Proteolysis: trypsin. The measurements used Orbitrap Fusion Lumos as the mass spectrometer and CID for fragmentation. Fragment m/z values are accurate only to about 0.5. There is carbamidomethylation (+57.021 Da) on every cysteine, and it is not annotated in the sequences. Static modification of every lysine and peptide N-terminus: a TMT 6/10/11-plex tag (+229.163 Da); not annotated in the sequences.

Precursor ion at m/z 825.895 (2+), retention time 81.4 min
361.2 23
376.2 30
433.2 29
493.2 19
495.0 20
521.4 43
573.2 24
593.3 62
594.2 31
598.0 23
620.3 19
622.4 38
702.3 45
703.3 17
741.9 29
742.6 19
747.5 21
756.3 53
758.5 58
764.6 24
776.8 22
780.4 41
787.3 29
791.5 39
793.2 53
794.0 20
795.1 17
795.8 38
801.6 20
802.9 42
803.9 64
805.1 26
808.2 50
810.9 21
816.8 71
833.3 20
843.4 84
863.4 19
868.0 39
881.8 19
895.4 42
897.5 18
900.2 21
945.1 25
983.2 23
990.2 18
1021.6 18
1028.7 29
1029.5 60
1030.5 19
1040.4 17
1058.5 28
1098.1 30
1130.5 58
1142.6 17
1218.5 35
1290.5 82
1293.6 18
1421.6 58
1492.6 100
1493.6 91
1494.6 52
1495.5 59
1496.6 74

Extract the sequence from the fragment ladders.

Precursor: m/z 825.895; charge: 2+; neutral mass: 1649.775 Da.

y-ion series, C-terminus onward, starting at 19.018 (water plus a proton):
y1 376.2: +357.2 = K(+229.16)
y2 433.2: +57.0 = G
y3 593.3: +160.1 = C(+57.02)
y4 756.3: +163.0 = Y
y5 843.4: +87.1 = S
y6 1029.5: +186.1 = W
y7 1130.5: +101.0 = T
y8 1290.5: +160.0 = C(+57.02)
From the end of the y ladder to the whole peptide (MH+): 360.3 = M with the terminal +229.16

b ladder (N-terminus first), start = proton (1.007):
b1 361.2: +360.2 = M with the terminal +229.16
b2 521.4: +160.2 = C(+57.02)
b4 808.2: +286.8 = a gap that fits M + R, or T + W (order open)
b5 895.4: +87.2 = S
b6 1058.5: +163.1 = Y
b7 1218.5: +160.0 = C(+57.02)
From the last b ion to the whole peptide (MH+ - H2O): 414.3 = a gap that fits G + K(+229.16) (order open)

The match is MCTWSYCGK (calculated mass 1649.777 Da).

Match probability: 99%
What each peak is: 843.4 y5+, 1290.5 y8+, 816.8 prec-H2O++, 593.3 y3+, 1029.5 y6+, 1130.5 y7+, 756.3 y4+, 808.2 b4+, 521.4 b2+, 895.4 b5+, 1218.5 b7+, 376.2 y1+, 433.2 y2+, 1058.5 b6+, 361.2 b1+, 1030.5 y6+ isotope, 493.2 a2+, 1040.4 b6-H2O+